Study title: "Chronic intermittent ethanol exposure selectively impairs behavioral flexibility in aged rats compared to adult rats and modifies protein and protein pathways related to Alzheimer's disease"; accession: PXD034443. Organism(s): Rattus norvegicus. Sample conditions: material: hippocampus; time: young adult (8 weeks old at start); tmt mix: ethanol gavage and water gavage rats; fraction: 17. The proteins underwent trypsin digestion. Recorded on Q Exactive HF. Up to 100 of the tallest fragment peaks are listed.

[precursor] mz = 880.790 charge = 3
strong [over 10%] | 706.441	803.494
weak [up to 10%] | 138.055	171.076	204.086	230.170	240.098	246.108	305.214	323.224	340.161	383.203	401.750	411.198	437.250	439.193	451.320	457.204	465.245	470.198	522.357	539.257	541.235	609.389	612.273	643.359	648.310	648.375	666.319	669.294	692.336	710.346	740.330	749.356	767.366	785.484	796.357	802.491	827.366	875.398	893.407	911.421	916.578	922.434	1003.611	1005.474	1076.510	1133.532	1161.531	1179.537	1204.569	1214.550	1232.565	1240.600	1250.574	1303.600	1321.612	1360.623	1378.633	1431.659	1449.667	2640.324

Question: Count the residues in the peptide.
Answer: Length: 29 residues.

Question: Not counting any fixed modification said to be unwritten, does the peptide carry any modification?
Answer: Yes, modified as follows: a TMTpro tag on K29.

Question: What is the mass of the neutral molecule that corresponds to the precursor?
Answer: In daltons, 2639.348, from (m/z − 1.00728) × 3.

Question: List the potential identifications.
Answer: {"TGSPGGPGVGGSPGGGAAGASTSLPPSAK(+304.21)": 0.99}

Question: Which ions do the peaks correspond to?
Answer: b3 (246.11) | tag ion (305.21) | PGGGA internal (340.16) | PGGGAA internal (411.20) | b6-H2O (439.19) | y1 (451.32) | b6 (457.20) | PGGPGV internal (465.25) | y2 (522.36) | y3 (609.39) | b9-H2O (692.34) | y4 (706.44) | b9 (710.35) | b10-H2O (749.36) | b10 (767.37) | y5-H2O (785.48) | y5 (803.49) | b12-H2O (893.41) | b12 (911.42) | y6 (916.58) | y7 (1003.61) | b16-H2O (1161.53) | b16 (1179.54) | b17-H2O (1232.57) | b17 (1250.57) | b18-H2O (1303.60) | b18 (1321.61) | b19-H2O (1360.62) | b19 (1378.63) | b20-H2O (1431.66) | b20 (1449.67)

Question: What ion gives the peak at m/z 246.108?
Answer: m/z 246.108 corresponds to b3, i.e. the first 3 residues (TGS), charge 1+.

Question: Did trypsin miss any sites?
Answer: No missed cleavages.

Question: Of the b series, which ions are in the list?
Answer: b3, b6, b9, b10, b12, b16, b17, b18, b19 and b20.